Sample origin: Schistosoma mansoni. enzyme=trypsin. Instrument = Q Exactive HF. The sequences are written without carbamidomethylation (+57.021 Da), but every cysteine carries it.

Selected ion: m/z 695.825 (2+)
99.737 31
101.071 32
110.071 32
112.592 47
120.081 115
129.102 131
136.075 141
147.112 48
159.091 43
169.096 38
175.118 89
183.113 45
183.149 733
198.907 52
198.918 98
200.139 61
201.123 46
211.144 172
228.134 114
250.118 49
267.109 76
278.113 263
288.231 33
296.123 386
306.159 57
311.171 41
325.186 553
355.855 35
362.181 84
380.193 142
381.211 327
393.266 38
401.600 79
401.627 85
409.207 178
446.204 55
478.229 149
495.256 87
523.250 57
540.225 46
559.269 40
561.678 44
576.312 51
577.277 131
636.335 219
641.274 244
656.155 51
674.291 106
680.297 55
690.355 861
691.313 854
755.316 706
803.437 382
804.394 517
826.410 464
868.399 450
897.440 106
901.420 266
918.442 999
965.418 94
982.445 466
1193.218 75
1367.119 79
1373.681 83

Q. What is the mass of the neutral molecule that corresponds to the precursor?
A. 1389.635 Da, the result of (m/z minus 1.00728) times 2.

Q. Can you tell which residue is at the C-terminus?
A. R = arginine.

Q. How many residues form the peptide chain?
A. 12 residues long.

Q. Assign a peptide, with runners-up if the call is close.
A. [Gln->pyro-Glu]-QSPINLNTM[Oxidation]SMR (90%); [Gln->pyro-Glu]-QSPINLNTMSM[Oxidation]R (5%)
Same sequence; the site is what is uncertain.

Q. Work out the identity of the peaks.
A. 175.118: y1 +R, 306.159: y2 +M, 540.225: y4 +M[Oxidation]S, 641.274: y5 +T, 755.316: y6 +N, 868.399: y7 +L, 982.445: y8 +N, 296.123: b3 +[Gln->pyro-Glu]-QSP, 409.207: b4 +I, 523.250: b5 +N, 636.335: b6 +L, 577.277: y5-CH4SO, 691.313: y6-CH4SO, 918.442: y8-CH4SO, 965.418: y8-NH3, 278.113: b3-H2O, 325.186: internal PIN, 101.071: imm Q
Likely interfering peptide: HELPVNLVGASAAPAYNYAK [z=3] - 147.112: y1, 267.109: b2, 380.193: b3, 381.211: y3, 495.256: y4, 576.312: b5, 690.355: b6, 803.437: b7, 826.410: y7, 897.440: y8